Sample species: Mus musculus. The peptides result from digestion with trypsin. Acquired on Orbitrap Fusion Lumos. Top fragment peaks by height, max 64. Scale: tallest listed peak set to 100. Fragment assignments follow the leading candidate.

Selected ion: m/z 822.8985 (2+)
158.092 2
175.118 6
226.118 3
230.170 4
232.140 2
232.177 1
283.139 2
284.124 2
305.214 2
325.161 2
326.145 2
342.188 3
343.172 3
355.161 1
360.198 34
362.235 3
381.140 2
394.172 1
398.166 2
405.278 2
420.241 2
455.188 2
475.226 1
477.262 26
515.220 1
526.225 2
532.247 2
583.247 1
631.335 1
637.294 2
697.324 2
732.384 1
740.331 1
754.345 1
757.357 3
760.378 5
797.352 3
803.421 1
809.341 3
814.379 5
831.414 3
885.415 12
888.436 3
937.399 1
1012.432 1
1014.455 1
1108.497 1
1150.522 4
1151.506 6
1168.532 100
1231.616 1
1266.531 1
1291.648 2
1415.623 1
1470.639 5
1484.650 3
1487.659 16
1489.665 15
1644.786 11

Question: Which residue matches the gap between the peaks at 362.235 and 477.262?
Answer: Gap of 115.027 observed, consistent with residue mass 115.027 for aspartate (D).

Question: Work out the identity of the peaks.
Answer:
  175.118 y1
  232.140 y2
  360.198 y3
  475.226 y4
  532.247 y5
  757.357 y7
  814.379 y8
  885.415 y9
  1014.455 y10
  1168.532 y12
  362.235 b1
  477.262 b2
  631.335 b4
  760.378 b5
  831.414 b6
  888.436 b7
  158.092 y1-NH3
  342.188 y3-H2O
  343.172 y3-NH3
  515.220 y5-NH3
  740.331 y7-NH3
  797.352 y8-NH3
  1150.522 y12-H2O
  1151.506 y12-NH3
  1266.531 y13-NH3
  732.384 a5
  803.421 a6
  1644.786 parent
  226.118 internal PQ
  283.139 internal GPQ
  284.124 internal PGE
  355.161 internal PGEA
  398.166 internal PQGD
  526.225 internal PQGDQ
  583.247 internal PQGDQG
  305.214 cleaved tag

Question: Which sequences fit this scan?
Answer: {"[+304.2071]-GDPGEAGPQGDQGR": 0.99}

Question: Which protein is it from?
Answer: Collagen alpha-1(VI) chain (Col6a1, Q04857), residues 442 to 455.

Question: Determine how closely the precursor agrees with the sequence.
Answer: The m/z should be 822.8985 in theory, so the error is 0.0 ppm.